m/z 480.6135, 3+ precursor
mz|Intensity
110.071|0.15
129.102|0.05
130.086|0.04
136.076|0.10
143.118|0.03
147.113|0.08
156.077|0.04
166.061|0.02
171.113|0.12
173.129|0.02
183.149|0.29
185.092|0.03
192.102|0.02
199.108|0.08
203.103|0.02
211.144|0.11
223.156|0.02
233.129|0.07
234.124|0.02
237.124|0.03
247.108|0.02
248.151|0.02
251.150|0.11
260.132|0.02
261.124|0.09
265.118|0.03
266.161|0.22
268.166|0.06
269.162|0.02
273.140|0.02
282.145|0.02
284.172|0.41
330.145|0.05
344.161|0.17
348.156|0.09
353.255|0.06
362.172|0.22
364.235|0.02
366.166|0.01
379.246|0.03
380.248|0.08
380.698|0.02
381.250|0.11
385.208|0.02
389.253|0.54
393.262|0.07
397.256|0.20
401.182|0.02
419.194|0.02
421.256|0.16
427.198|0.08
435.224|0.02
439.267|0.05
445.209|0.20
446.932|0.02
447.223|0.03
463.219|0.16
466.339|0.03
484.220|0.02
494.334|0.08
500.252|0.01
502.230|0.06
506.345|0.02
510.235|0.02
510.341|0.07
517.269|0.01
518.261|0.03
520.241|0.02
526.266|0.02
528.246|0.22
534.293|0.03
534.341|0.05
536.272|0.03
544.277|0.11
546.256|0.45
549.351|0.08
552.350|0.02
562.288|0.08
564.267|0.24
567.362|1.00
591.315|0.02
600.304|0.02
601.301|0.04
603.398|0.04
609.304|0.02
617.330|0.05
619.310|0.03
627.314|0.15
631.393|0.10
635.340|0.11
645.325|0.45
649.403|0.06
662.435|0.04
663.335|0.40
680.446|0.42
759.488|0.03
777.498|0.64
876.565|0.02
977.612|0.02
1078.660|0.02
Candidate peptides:
#1 TPYTTVPLGIIHK | fairly confident, 95%
Modified residues: none | Molecular formula: C68H110N16O18 | Theoretical neutral mass: 1438.8184 Da | Mass error: +0.2 ppm | Share of listed intensity explained: 81%
Fragment annotation:
110.071 → Imm-H
129.102 → y(1)-H2O
130.086 → y(1)-NH3
136.076 → Imm-Y
147.113 → y(1)
171.113 → a(2)
183.149 → internal PL-CO
185.092 → internal TT-H2O
199.108 → b(2)
203.103 → internal TT
211.144 → internal PL
223.156 → internal IH-CO
233.129 → internal PY-CO
237.124 → internal YT-CO
247.108 → internal YT-H2O
251.150 → internal IH
261.124 → internal PY
265.118 → internal YT
266.161 → y(2)-H2O
268.166 → internal PLG
284.172 → y(2)
344.161 → b(3)-H2O
348.156 → internal YTT-H2O
362.172 → b(3)
364.235 → internal IIH
366.166 → internal YTT
379.246 → y(3)-H2O
381.250 → internal PLGI
389.253 → y(7)++
397.256 → y(3)
421.256 → internal GIIH
435.224 → a(4)
445.209 → b(4)-H2O
446.932 → y(12)+++
463.219 → b(4)
494.334 → internal PLGII
510.341 → y(4)
536.272 → a(5)
546.256 → b(5)-H2O
562.288 → internal PYTTV
564.267 → b(5)
567.362 → y(5)
631.393 → internal PLGIIH
635.340 → a(6)
645.325 → b(6)-H2O
663.335 → b(6)
680.446 → y(6)
777.498 → y(7)
876.565 → y(8)
977.612 → y(9)
1078.660 → y(10)

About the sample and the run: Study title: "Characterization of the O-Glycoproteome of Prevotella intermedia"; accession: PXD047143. Origin (species): Prevotella intermedia ATCC 25611 = DSM 20706. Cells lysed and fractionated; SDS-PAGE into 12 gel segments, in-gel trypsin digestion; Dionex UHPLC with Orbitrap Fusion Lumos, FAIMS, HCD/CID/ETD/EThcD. Recorded for this sample: strain: ATCC 25611. Proteins were proteolysed with trypsin. Instrument: Orbitrap Fusion Lumos.